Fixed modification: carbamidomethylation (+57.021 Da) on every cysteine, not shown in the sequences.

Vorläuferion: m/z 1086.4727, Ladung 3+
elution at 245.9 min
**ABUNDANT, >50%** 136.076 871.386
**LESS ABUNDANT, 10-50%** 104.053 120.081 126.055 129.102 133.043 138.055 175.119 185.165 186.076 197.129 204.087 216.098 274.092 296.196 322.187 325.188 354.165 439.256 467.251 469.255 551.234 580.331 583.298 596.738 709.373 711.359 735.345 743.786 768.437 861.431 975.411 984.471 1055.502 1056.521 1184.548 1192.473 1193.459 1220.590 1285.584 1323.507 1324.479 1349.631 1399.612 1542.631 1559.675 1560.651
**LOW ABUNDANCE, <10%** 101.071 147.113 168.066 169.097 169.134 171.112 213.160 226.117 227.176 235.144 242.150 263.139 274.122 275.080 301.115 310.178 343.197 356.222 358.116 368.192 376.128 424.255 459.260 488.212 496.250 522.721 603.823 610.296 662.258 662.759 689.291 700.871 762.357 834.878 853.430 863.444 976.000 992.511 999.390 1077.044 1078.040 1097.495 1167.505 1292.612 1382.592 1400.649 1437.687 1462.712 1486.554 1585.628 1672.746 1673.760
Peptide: APAQQNSYDCGMYVICNTEALCQNFFR - 0.99
PTMs: only the fixed ones | Molecular formula: C138H205N39O45S4 | Theoretical neutral mass: 3256.3835 Da | Matched intensity: 51% | Backbone bonds with an ion: 20 of 26 | Source protein: Sentrin-specific protease 8 (SENP8, Q96LD8) | Location: 154-180 | Neutral mass: 3256.396 Da
Fragment ions: 175.119 (y1), 322.187 (y2), 469.255 (y3), 583.298 (y4), 711.359 (y5), 871.386 (y6), 984.471 (y7), 1055.502 (y8), 1184.548 (y9), 1285.584 (y10), 1559.675 (y12), 1672.746 (y13), 169.097 (b2), 368.192 (b4), 496.250 (b5), 610.296 (b6), 975.411 (b9), 1192.473 (b11), 1323.507 (b12), 1486.554 (b13), 1585.628 (b14), 1167.505 (y9-NH3), 1382.592 (y11-NH3), 1542.631 (y12-NH3), 185.165 (VI-CO internal), 213.160 (VI internal), 216.098 (NT internal), 235.144 (YV-CO internal), 263.139 (YV internal), 274.122 (IC internal), 275.080 (CN internal), 358.116 (CNT-H2O internal), 376.128 (CNT internal), 101.071 (imm Q), 104.053 (imm M), 120.081 (imm F), 133.043 (imm C(cam)), 136.076 (imm Y)

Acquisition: Source species: Homo sapiens. Enzyme used for proteolysis: trypsin. Note that fragmentation was by HCD.